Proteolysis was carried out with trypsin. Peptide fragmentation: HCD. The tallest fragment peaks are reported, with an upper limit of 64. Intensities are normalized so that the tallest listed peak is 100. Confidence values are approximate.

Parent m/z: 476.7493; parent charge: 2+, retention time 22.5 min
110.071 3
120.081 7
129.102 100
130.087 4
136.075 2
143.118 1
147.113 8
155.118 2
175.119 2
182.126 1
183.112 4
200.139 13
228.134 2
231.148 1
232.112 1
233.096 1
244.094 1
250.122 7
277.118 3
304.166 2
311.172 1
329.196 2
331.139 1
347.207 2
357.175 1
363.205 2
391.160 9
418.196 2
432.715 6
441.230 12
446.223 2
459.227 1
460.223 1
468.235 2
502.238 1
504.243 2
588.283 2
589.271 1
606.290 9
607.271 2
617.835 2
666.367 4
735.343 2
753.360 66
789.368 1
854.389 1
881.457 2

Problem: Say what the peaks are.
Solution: 147.11 [y1]; 250.12 [y2]; 363.21 [y3]; 606.29 [y5]; 753.36 [y6]; 881.46 [y7]; 441.23 [y7 2+]; 200.14 [b2]; 347.21 [b3]; 129.10 [y1-H2O]; 130.09 [y1-NH3]; 232.11 [y2-H2O]; 233.10 [y2-NH3]; 460.22 [y4-NH3]; 588.28 [y5-H2O]; 735.34 [y6-H2O]; 432.72 [y7-NH3 2+]; 183.11 [b2-NH3]; 329.20 [b3-H2O]; 459.23 [b4-NH3]; 468.24 [prec-NH3 2+]; 228.13 [internal NL]; 244.09 [internal EN]; 277.12 [internal FE]; 357.18 [internal ENL]; 391.16 [internal FEN]; 504.24 [internal FENL]; 120.08 [imm. F]

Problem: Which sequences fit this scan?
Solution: AKFENLCK, 99%

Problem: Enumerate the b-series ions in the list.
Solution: b2 and b3.

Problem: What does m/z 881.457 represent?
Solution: m/z 881.457 corresponds to y7, i.e. the last 7 residues (KFENLCK), charge 1+.

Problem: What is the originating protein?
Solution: Heat shock protein HSP 90-beta (HSP90AB1, P08238, Homo sapiens), residues 558 to 565 (not unique: other genes encoding it, 2).